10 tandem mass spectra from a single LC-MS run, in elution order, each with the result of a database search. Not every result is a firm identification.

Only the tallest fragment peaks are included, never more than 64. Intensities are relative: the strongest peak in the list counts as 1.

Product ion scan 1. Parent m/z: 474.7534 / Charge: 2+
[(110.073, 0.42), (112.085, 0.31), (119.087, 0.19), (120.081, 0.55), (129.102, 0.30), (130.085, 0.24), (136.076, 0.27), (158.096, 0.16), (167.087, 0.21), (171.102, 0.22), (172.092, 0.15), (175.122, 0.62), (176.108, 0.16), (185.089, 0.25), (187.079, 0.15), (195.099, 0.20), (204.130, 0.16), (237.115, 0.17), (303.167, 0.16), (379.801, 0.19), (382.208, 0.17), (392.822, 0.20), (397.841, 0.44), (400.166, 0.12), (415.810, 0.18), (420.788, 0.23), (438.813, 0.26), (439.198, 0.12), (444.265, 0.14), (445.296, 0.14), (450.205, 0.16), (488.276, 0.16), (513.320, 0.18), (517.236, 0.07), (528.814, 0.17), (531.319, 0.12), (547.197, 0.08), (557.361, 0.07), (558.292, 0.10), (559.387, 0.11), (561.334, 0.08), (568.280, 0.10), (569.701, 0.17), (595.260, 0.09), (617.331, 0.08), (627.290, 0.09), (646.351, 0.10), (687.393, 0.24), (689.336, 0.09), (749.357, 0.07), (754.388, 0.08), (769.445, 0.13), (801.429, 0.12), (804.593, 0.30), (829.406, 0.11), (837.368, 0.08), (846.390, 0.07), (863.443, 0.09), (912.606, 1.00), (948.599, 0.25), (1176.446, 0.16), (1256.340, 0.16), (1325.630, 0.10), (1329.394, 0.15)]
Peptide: no peptide assigned

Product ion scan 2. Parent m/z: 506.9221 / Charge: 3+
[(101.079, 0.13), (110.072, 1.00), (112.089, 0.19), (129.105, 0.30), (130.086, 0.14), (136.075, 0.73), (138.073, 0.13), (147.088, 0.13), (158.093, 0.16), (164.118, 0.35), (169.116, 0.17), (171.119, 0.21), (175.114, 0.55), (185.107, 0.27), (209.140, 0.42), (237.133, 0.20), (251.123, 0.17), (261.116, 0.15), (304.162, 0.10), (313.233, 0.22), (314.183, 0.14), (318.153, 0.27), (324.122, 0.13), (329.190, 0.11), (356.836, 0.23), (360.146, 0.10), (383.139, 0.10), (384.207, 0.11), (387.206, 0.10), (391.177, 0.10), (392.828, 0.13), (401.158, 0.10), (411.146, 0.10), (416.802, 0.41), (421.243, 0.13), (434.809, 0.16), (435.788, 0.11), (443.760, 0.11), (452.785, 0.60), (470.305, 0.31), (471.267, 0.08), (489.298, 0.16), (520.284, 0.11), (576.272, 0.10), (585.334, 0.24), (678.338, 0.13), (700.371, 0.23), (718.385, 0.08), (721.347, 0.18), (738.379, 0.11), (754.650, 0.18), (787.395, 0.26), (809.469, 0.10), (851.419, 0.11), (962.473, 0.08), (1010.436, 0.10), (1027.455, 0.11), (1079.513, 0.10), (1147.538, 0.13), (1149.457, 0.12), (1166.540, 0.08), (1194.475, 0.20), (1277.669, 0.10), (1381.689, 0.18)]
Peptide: HVVSTQEFMERR
P(correct): 40%
Competing matches: anything else, 60%
Marked peaks:
y(5) 738.379
y(11) 1381.689
b(2) +HV 237.133
y(1)-NH3 158.093
y(5)-NH3 721.347
y(8)-NH3 1079.513
y(9)-NH3 1166.540
a(2) 209.140
Imm-H 110.072

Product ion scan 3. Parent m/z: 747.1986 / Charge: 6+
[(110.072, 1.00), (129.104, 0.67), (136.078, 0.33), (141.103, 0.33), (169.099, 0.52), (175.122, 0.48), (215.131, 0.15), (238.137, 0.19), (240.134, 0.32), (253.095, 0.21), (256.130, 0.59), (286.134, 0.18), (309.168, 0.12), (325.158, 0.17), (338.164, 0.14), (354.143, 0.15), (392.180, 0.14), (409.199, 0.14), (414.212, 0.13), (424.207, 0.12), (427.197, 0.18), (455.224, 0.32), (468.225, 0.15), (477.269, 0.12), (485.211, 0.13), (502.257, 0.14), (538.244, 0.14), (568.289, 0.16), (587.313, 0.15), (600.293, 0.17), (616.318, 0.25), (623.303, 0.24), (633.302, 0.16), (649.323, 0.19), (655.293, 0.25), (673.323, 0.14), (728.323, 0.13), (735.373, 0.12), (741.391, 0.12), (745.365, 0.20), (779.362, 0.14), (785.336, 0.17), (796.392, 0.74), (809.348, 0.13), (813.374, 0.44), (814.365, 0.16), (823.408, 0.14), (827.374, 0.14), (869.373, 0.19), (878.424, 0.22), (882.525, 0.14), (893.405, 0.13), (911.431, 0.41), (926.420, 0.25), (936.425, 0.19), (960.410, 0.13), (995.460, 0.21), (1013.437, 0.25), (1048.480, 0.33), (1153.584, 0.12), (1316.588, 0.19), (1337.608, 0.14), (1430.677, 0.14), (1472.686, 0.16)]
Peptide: LGDSVTTDHISPASSIKPGTPAAQYLDEHGVERHDYNSLGSR
P(correct): 35%
Competing matches: anything else, 65%
Marked peaks:
y(1) +R 175.122
y(7) 796.392
y(8) +D 911.431
y(9) +H 1048.480
y(13) 2+ 745.365
y(15) 2+ +EH 878.424
b(3) +LGD 286.134
b(9) 926.420
b(23) 3+ 735.373
y(5)-NH3 502.257
y(7)-NH3 779.362
y(8)-H2O 893.405
y(11)-NH3 1316.588
y(13)-NH3 1472.686
int. PAA 240.134
int. SPA 256.130
int. TDH 354.143
int. YLD 392.180
Imm-H 110.072
Imm-Y 136.078

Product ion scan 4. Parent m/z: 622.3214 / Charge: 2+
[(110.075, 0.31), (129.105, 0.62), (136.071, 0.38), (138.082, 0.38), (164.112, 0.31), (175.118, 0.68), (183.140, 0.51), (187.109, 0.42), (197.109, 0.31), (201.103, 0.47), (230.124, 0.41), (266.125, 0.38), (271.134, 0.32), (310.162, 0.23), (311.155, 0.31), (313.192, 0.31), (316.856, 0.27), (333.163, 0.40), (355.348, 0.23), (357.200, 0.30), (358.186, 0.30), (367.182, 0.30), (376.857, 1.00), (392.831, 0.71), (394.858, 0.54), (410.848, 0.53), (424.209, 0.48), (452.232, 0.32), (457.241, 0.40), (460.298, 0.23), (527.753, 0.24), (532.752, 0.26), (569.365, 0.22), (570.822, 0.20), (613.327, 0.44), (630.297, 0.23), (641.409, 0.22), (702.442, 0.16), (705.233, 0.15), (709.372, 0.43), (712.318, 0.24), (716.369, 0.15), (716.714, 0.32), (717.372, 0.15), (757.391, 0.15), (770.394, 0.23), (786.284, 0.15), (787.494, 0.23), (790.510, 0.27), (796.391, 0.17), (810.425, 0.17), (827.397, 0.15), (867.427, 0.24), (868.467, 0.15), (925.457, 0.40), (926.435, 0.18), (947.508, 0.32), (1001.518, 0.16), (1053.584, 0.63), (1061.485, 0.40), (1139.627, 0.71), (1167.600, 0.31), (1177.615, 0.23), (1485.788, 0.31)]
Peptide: not identified

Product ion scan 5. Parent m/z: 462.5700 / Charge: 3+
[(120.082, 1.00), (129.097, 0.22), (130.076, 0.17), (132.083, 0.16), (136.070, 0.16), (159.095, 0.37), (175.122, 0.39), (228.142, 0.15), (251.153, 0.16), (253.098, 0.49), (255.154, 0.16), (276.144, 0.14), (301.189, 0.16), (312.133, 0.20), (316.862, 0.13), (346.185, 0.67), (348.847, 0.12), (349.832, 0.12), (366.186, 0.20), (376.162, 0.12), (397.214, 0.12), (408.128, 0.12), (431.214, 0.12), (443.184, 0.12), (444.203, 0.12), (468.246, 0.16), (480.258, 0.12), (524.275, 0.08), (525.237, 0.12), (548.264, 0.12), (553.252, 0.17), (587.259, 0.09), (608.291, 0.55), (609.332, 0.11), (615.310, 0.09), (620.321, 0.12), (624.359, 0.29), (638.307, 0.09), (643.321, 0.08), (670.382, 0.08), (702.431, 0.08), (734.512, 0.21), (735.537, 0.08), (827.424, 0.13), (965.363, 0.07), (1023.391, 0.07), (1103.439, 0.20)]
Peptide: unknown

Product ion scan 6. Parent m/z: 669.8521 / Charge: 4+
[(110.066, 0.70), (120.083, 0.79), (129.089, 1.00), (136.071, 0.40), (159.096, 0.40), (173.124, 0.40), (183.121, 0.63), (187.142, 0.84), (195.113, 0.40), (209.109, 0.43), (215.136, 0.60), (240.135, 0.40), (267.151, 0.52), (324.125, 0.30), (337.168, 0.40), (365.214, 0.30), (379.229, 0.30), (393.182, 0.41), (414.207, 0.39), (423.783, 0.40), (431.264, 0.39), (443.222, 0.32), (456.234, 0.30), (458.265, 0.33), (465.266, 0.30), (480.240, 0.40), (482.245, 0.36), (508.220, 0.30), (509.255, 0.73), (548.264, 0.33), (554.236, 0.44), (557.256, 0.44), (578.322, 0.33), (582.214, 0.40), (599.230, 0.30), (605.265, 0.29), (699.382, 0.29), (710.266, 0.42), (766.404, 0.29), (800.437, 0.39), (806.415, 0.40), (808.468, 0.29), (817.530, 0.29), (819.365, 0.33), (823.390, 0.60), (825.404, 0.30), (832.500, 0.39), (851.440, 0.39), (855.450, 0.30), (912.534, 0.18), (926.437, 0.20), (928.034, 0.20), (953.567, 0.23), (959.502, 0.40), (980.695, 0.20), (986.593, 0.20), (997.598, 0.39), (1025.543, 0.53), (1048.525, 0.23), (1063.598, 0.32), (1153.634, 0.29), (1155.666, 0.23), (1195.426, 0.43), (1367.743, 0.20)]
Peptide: unassigned

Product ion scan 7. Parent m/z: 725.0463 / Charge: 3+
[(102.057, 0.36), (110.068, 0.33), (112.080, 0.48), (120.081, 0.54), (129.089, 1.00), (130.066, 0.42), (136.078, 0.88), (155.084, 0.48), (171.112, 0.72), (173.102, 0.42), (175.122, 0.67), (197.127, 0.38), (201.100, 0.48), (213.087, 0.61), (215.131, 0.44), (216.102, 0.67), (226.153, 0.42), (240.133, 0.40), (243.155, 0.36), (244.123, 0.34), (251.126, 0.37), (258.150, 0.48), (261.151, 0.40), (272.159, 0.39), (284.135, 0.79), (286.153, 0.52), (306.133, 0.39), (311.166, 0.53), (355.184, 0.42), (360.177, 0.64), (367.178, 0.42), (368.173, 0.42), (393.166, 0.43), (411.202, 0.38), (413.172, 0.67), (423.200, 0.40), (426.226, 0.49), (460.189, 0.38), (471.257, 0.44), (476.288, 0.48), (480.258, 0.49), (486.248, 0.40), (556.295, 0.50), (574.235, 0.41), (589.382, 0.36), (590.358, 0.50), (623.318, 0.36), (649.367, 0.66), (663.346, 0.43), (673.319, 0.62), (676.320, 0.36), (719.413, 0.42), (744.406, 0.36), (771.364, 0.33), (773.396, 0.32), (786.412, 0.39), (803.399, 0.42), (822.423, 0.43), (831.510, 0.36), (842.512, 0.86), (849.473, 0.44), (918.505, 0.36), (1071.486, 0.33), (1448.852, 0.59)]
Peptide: unidentified

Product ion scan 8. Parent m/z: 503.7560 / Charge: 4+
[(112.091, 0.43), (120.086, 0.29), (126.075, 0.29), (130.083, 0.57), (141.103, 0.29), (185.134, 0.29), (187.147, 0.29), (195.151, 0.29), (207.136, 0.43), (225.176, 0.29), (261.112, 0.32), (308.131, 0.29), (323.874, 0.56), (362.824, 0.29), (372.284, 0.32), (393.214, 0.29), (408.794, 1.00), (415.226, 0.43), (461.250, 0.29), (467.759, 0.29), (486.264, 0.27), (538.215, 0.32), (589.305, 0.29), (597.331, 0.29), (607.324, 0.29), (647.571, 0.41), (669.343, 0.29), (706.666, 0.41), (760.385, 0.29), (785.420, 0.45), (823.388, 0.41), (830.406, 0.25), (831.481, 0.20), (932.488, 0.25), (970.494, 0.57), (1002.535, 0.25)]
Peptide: none found

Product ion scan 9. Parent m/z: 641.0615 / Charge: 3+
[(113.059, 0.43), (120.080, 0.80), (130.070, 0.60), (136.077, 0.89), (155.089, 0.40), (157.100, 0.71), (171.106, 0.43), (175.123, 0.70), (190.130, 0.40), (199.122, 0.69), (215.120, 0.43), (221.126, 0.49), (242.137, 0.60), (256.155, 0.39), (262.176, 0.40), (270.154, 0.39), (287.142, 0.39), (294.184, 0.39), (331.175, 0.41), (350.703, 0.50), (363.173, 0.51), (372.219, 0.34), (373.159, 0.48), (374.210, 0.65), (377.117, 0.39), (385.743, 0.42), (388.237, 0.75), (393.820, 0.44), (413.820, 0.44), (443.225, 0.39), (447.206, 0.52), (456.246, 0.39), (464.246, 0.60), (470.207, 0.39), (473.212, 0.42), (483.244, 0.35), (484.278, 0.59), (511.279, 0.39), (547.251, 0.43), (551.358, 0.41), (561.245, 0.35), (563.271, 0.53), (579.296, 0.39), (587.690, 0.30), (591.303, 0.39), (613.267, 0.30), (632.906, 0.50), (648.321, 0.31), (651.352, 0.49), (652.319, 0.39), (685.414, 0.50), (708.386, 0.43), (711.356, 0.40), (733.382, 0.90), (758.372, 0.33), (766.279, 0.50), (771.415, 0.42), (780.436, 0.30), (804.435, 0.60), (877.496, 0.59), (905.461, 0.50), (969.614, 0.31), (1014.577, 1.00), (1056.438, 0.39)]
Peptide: no confident match

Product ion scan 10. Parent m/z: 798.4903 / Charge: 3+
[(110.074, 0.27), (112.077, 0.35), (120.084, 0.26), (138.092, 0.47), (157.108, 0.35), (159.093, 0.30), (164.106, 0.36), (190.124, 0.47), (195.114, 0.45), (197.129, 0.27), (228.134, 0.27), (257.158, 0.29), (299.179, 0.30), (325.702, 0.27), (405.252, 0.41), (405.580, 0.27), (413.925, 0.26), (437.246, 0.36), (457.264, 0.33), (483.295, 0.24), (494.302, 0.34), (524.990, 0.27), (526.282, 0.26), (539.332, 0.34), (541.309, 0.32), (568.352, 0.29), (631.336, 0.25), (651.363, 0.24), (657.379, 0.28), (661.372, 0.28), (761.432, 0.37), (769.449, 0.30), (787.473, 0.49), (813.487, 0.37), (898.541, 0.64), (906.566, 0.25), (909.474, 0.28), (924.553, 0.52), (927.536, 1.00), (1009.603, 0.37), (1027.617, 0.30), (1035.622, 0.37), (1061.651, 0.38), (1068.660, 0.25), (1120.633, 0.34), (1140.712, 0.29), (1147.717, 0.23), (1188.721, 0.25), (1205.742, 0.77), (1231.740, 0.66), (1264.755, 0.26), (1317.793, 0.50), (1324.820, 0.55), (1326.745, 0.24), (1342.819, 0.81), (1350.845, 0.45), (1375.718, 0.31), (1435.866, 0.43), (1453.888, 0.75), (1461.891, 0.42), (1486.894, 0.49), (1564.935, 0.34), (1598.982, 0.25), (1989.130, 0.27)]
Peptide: unassigned

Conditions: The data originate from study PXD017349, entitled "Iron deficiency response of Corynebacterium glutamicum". This sample is of Corynebacterium glutamicum ATCC 13032 origin. The peptides come from proteins digested with trypsin. MS/MS acquired on TripleTOF 6600.